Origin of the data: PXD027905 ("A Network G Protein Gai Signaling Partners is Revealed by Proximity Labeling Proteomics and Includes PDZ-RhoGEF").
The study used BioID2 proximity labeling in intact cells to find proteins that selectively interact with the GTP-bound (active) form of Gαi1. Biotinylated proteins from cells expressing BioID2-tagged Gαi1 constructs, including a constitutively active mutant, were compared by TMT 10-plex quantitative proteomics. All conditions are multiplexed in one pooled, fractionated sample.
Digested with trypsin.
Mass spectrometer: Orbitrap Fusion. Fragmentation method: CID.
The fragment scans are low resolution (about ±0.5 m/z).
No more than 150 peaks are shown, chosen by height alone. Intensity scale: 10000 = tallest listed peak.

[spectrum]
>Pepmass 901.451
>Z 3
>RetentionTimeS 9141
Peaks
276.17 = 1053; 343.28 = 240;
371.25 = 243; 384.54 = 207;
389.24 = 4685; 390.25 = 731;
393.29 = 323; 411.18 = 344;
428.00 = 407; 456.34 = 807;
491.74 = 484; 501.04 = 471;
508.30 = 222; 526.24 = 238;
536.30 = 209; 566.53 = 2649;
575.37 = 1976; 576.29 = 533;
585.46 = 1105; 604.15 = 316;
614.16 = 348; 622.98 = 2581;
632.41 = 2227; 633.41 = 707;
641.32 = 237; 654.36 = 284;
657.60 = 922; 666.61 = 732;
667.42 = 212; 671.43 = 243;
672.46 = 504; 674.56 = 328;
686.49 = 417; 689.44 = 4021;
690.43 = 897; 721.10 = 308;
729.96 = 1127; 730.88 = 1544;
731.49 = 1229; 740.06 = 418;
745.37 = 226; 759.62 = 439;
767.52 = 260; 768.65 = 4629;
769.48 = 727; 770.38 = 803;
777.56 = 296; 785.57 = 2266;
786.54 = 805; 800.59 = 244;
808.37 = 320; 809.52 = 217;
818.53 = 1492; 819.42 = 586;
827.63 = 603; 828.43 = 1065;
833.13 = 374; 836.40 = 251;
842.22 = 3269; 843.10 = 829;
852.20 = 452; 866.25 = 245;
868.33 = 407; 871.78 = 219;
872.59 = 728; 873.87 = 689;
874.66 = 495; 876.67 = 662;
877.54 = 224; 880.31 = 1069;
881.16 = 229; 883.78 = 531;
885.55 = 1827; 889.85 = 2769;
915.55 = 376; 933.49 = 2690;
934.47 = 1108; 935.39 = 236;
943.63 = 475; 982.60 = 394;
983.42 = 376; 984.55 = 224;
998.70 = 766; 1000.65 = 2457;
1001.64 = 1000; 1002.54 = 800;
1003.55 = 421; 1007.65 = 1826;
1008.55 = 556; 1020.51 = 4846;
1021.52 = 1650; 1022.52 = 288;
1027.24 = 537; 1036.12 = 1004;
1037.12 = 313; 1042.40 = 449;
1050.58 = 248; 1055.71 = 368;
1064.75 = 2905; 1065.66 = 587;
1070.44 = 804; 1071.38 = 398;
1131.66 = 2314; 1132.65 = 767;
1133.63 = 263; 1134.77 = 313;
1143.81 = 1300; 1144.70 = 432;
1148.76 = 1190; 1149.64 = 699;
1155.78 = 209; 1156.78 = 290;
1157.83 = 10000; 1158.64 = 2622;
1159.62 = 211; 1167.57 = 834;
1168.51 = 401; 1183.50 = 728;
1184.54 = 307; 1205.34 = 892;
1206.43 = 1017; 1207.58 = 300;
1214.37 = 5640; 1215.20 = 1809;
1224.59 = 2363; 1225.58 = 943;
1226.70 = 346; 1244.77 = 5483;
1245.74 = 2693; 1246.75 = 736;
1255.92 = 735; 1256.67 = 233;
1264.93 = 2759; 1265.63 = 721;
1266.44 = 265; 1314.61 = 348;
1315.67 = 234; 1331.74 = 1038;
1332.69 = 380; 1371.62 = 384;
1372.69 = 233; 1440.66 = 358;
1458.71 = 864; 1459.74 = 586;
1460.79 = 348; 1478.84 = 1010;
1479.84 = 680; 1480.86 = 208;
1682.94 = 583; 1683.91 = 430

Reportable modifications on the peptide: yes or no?
Yes - a TMT 6/10/11-plex tag on the N-terminus and oxidation on M11.

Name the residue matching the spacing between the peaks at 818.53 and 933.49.
It works out to 114.96, which fits aspartate (D) (residue mass 115.03).

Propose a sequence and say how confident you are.
(tmt)-LIESLSQMLSM(ox)GFSDEGGWLTR - 99%

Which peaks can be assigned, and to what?
y2 276.17, b1 343.28, y3-H2O 371.25, y3 389.24, y3 M+1 390.25, b2 456.34, b8 2+ 566.53, y4 575.37, y4 M+1 576.29, b3 585.46, b9 2+ 622.98, y5 632.41, y5 M+1 633.41, y6-H2O 671.43, b4 672.46, y12 2+ 686.49, y6 689.44, y6 M+1 690.43, y13 2+ 729.96, b11-H2O 2+ 730.88, b5-H2O 767.52, b12 2+ 768.65, b5 785.57, y7 818.53, y7 M+1 819.42, b13 2+ 842.22, b6 872.59, b14 2+ 885.55, y8 933.49, y8 M+1 934.47, b7-H2O 982.60, b7 1000.65, b7 M+1 1001.64, y9 1020.51, y9 M+1 1021.52, b17 2+ 1036.12, b18 2+ 1064.75, b8 1131.66, b8 M+1 1132.65, b19-H2O 2+ 1148.76, b19 2+ 1157.83, y10 1167.57, y10 M+1 1168.51, b20-H2O 2+ 1205.34, b20 2+ 1214.37, y11 1224.59, y11 M+1 1225.58, b9 1244.77, b9 M+1 1245.74, b21 2+ 1264.93, b10 1331.74, b10 M+1 1332.69, y12 1371.62, y12 M+1 1372.69, y13 1458.71, y13 M+1 1459.74, b11 1478.84, b11 M+1 1479.84, b13 1682.94, b13 M+1 1683.91

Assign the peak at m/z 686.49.
m/z 686.49 represents y12 2+, namely the last 12 residues (MGFSDEGGWLTR), charge 2+.